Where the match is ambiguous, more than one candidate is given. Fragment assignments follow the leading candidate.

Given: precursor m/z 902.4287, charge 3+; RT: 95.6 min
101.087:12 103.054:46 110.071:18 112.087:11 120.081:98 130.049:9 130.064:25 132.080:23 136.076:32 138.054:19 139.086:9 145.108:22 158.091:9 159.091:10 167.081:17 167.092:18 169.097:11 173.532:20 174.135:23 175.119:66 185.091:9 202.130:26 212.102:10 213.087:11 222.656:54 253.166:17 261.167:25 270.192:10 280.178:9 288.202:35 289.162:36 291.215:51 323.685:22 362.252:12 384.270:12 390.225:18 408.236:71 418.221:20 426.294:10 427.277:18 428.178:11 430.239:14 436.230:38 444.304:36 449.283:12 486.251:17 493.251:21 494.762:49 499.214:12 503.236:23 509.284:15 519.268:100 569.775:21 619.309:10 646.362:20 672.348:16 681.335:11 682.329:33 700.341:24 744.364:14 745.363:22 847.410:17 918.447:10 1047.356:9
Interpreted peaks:
y1 +R: 175.119
y3 +IR: 444.304
y3^2+: 222.656
y5 +SD: 646.362
y5^2+: 323.685
y8^2+ +NLD: 494.762
b1 +(+144.10)-G: 202.130
b2 +S: 289.162
b3 +F: 436.230
b5 +TY: 700.341
b6 +F: 847.410
b7 +A: 918.447
y1-17: 158.091
y3-18: 426.294
y3-17: 427.277
y6-17: 744.364
y8-17^2+: 486.251
b3-18: 418.221
b4-18: 519.268
b5-18: 682.329
a1: 174.135
a2: 261.167
a3: 408.236
a5: 672.348
internal PS-18: 167.081
internal AP: 169.097
internal PS: 185.091
internal IR: 270.192
internal PSNE: 428.178
internal PSNEA: 499.214
immonium R-17: 112.087
immonium F: 120.081
immonium Y: 136.076
immonium W: 159.091
cleaved tag: 145.108
Peptide matches:
1. (+144.10)-GSFTYFAPSNEAWDNLDSDIRR (very strong)
Mods: an iTRAQ 4-plex tag on the N-terminus
Chemical formula: C117[13C]3H173N32[15N]O39
Calculated mass: 2704.2639 Da
Matched intensity: 65%
Bond coverage: 10 of 21
Protein: Periostin (POSTN, Q15063)
Residues: 130-151
Taxon: Homo sapiens
Observed mass: 2704.264 Da
Stretches of unproven order: T4-Y5, P8-D14, N15-D17, S18-D19, I20-R21

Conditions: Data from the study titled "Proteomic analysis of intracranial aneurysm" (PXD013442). The origin of the sample is Homo sapiens. Pooled tissue disrupted in liquid nitrogen, lysed in 0.5% SDS/100 mM TEAB, BCA assay; serum pooled and depleted with MARS-14 column; iTRAQ labelling; LC-MS/MS on LTQ Orbitrap. The sample: material: brain vessel tissue; groups in itraq mix: control and three intracranial aneurysm subgroups (pooled). Enzyme: trypsin. MS/MS on LTQ Orbitrap, fragmentation by HCD.